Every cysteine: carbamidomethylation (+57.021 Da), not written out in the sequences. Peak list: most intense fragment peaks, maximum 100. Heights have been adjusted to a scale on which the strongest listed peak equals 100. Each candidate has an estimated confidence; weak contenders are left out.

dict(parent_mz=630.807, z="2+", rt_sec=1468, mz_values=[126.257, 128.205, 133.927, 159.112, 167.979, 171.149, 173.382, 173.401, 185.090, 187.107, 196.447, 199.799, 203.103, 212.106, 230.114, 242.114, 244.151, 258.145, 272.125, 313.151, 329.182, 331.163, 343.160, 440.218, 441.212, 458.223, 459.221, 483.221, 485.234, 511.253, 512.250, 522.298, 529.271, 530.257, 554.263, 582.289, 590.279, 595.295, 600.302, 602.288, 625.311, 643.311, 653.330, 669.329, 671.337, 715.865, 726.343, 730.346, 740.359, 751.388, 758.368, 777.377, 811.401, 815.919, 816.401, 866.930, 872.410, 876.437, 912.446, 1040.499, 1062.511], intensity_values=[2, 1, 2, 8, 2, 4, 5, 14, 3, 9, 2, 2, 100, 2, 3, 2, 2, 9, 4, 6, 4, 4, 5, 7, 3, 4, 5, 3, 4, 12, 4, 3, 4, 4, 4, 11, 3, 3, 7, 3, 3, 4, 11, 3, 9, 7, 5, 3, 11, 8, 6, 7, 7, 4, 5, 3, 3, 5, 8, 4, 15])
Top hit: SVAAEAAASATQPS
P(correct): 0.99
Chemical formula: C51H85N15O22
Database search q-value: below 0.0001
Source protein: Electron transfer flavoprotein subunit alpha (etfA, A0A0D8FSW0)
Location: 156-169
Species: Ferrimicrobium acidiphilum
Precursor neutral mass: 1259.599 Da
Peptide ends: one end was not made by the enzyme
Residues whose order the peaks leave open: S1-V2, A10-T11, P13-S14
Fragment assignments: 159.112: a2, 185.090: y2-H2O, 187.107: b2, 203.103: y2, 230.114: int. TQ, 258.145: b3, 272.125: int. AAE, 313.151: y3-H2O, 329.182: b4, 331.163: y3, 343.160: int. AAEA, 440.218: b5-H2O, 458.223: b5, 485.234: y5-H2O, 511.253: b6-H2O, 529.271: b6, 582.289: b7-H2O, 590.279: y6, 600.302: b7, 643.311: y7-H2O, 653.330: b8-H2O, 671.337: b8, 740.359: b9-H2O, 758.368: b9, 811.401: b10-H2O, 912.446: b11-H2O, 1040.499: b12-H2O

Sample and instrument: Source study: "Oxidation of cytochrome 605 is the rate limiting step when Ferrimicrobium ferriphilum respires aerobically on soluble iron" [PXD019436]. The sample comes from Ferrimicrobium acidiphilum DSM 19497. Conditions of this sample: run type: fraction series; strain: DSM 19497; material: cells; fraction: basic reverse phase fraction 03. Digestion was done with trypsin. The peptide ions were fragmented by HCD; the mass spectrometer was Orbitrap Fusion.